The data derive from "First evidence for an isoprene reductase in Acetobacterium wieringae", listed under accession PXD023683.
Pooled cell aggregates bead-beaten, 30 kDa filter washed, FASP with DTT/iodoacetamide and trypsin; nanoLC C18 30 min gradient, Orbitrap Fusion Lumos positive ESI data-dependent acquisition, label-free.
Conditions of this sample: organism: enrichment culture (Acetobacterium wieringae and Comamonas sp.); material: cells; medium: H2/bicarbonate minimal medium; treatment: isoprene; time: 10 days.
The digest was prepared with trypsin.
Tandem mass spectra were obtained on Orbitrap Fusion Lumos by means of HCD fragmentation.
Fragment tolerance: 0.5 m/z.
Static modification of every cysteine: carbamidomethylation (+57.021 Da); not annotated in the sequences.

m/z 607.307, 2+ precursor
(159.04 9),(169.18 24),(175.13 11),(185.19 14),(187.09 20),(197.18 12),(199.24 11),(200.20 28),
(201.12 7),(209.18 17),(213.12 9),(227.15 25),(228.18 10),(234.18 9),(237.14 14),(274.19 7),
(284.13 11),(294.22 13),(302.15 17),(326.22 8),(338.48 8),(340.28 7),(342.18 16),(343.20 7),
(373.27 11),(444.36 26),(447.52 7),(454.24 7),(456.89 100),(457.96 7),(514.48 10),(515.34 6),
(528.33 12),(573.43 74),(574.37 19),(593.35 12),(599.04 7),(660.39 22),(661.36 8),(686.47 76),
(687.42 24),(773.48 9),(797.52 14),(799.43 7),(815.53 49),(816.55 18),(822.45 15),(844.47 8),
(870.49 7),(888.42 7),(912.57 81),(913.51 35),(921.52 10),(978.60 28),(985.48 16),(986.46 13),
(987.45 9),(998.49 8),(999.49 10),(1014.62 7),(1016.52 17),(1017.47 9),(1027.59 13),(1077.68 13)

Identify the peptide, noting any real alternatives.
ADDPEIEAVVR (confidence 99%)

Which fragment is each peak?
175.13 y1
373.27 y3
444.36 y4
573.43 y5
686.47 y6
815.53 y7
912.57 y8
456.89 y8(2+)
1027.59 y9
514.48 y9(2+)
187.09 b2
302.15 b3
528.33 b5
797.52 y7-H2O
169.18 b2-H2O
284.13 b3-H2O
159.04 a2
574.37 y5 iso1
687.42 y6 iso1
816.55 y7 iso1
913.51 y8 iso1

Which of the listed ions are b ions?
b2, b3 and b5.